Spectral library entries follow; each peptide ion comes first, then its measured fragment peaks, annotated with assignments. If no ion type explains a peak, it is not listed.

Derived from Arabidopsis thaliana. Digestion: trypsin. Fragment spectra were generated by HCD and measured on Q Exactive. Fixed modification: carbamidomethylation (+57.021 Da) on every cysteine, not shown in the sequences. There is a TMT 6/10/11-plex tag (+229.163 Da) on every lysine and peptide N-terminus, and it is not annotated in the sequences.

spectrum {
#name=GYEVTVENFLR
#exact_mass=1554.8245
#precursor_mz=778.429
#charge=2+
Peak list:
112.089 | 10.5 imm(R-NH3)
120.083 | 36.9 imm(F)
136.078 | 30.1 imm(Y)
158.096 | 11.4 y1-NH3
175.122 | 82.0 y1
230.174 | 100.0 tag ion
259.200 | 5.2 a1
271.180 | 11.5 y2-NH3
287.197 | 25.6 b1
288.208 | 8.4 y2
330.173 | 8.1 internal EVT
418.260 | 5.3 y3-NH3
422.265 | 12.3 a2
450.261 | 10.8 b2
549.321 | 14.7 y4
579.312 | 26.7 b3
678.372 | 25.4 b4
679.387 | 6.1 b4 iso1
759.410 | 12.3 y6-H2O
769.441 | 12.5 precursor-H2O 2+
878.494 | 17.2 b6
977.545 | 16.3 y8
1007.549 | 13.1 b7
1121.573 | 10.8 b8
1269.670 | 10.3 y10
1270.671 | 10.6 y10 iso1
1381.746 | 8.5 b10
}
Estimated confidence: secure, 99%

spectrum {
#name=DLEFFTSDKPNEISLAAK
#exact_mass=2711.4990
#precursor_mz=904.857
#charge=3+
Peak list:
120.082 | 14.1 imm(F)
230.174 | 100.0 tag ion
341.149 | 4.6 internal PNE
345.204 | 20.5 b1
359.257 | 3.8 y1-NH3
376.283 | 32.1 y1
430.290 | 4.9 a2
447.324 | 19.5 y2
458.291 | 14.1 b2
518.357 | 14.7 y3
559.342 | 4.2 a3
587.332 | 24.7 b3
631.451 | 5.1 y4
706.416 | 6.9 a4
718.479 | 25.4 y5
734.394 | 15.2 b4
764.989 | 28.7 y10 2+
771.428 | 14.3 b9 2+
831.567 | 9.4 y6
853.474 | 4.5 a5
881.477 | 11.0 b5
899.186 | 7.4 precursor-NH3 3+
916.541 | 6.7 y13 2+
941.502 | 10.6 b12 2+
982.531 | 6.9 b6
990.075 | 4.7 y14 2+
998.042 | 6.3 b13 2+
998.556 | 9.1 b13 2+ iso1
1041.550 | 7.2 b14 2+
1166.597 | 4.9 b8-H2O
1169.159 | 4.9 b17 2+
1171.705 | 19.3 y9
1184.590 | 28.1 b8
}
Estimated confidence: secure, 99%

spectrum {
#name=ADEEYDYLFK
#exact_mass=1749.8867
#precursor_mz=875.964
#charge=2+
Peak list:
120.083 | 9.6 imm(F)
136.079 | 18.0 imm(Y)
230.174 | 100.0 tag ion
376.282 | 28.0 y1
416.242 | 22.8 b2
523.351 | 19.4 y2
545.291 | 12.0 b3
674.336 | 10.9 b4
799.501 | 14.4 y4
800.508 | 14.6 y4 iso1
952.434 | 13.9 b6
}
Estimated confidence: secure, 99%

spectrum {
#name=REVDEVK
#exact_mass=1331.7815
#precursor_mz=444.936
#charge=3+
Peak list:
112.087 | 1.9 imm(R-NH3)
193.640 | 13.2 b1 2+
217.083 | 3.4 internal DE-CO
230.171 | 34.6 tag ion
245.077 | 4.8 internal DE
258.162 | 21.4 b2 2+
293.698 | 6.9 y3-H2O 2+
307.698 | 3.8 b3 2+
365.210 | 100.0 b4 2+
376.277 | 77.0 y1
386.269 | 2.4 b1
429.731 | 26.3 b5 2+
438.932 | 3.0 precursor-H2O 3+
465.270 | 4.4 y6-H2O 2+
475.347 | 33.9 y2
479.268 | 3.8 b6 2+
498.289 | 29.5 b2-NH3
515.312 | 2.4 b2
586.381 | 10.6 a3
597.358 | 13.4 b3-NH3
604.392 | 37.5 y3
614.384 | 4.3 b3
615.378 | 2.0 b3 iso1
702.391 | 2.5 y4-NH3
712.387 | 29.2 b4-NH3
719.414 | 11.0 y4
729.412 | 17.7 b4
818.481 | 3.9 y5
830.458 | 3.8 a5
841.429 | 15.5 b5-NH3
858.455 | 14.0 b5
929.526 | 4.9 y6-H2O
940.492 | 2.3 b6-NH3
947.521 | 2.6 y6
957.535 | 4.7 b6
}
Estimated confidence: probable, 90%

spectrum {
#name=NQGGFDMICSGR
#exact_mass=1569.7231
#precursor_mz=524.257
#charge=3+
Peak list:
112.090 | 4.4 imm(R-NH3)
120.083 | 100.0 imm(F)
133.045 | 9.2 imm(C(cam))
158.096 | 12.0 y1-NH3
159.096 | 2.1 y1-NH3 iso1
175.122 | 18.2 y1
177.106 | 7.4 internal GF-CO
205.101 | 4.0 internal GF
215.118 | 3.2 y2-NH3
219.084 | 5.0 internal DM-CO
220.079 | 4.7 internal CS-CO
230.174 | 24.3 tag ion
232.146 | 5.8 y2
240.109 | 2.7 y4 2+
247.080 | 2.9 internal DM
248.076 | 6.9 internal CS
263.106 | 7.8 internal FD
296.655 | 2.0 y5 2+
302.154 | 5.6 y3-NH3
316.225 | 4.0 a1
319.180 | 18.1 y3
320.132 | 2.7 internal GFD
344.219 | 18.8 b1
360.171 | 2.1 internal DMI
461.203 | 3.1 y4-H2O
462.183 | 10.3 y4-NH3
463.193 | 3.6 y4-NH3 iso1
472.283 | 15.2 b2
479.212 | 71.2 y4
501.313 | 3.6 a3
529.303 | 18.8 b3
558.333 | 6.8 a4
569.297 | 12.5 b4-NH3
575.277 | 2.2 y5-NH3
586.326 | 49.9 b4
592.297 | 36.3 y5
716.370 | 3.7 b5-NH3
723.340 | 16.2 y6
830.420 | 2.8 b6-H2O
831.405 | 7.4 b6-NH3
838.369 | 14.7 y7
839.384 | 7.0 y7 iso1
840.377 | 3.3 y7 iso2
848.426 | 72.3 b6
951.474 | 3.1 a7
979.469 | 8.6 b7
}
Estimated confidence: secure, 99%

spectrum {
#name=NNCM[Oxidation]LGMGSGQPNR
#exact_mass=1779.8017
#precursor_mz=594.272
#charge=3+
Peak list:
112.087 | 6.6 imm(R-NH3)
117.065 | 4.7 internal GS-CO
133.043 | 18.7 imm(C(cam))
145.060 | 7.6 internal GS
158.094 | 8.4 y1-NH3
175.118 | 22.2 y1
186.087 | 11.4 internal GQ
212.103 | 11.0 internal PN
230.169 | 15.0 tag ion
272.134 | 13.4 y2-NH3
344.212 | 14.0 b1
369.185 | 44.6 y3-NH3
386.213 | 46.8 y3
458.253 | 35.2 b2
514.277 | 5.4 y4
571.291 | 25.0 y5
590.292 | 24.3 a3
618.283 | 100.0 b3
658.323 | 21.7 y6
697.334 | 7.9 y7-H2O
701.322 | 13.9 b4-CH4SO
715.346 | 89.0 y7
765.320 | 36.9 b4
846.383 | 28.0 y8
871.432 | 16.1 b6-CH4SO
903.407 | 47.5 y9
935.431 | 16.3 b6
1016.479 | 10.8 y10
}
Estimated confidence: secure, 99%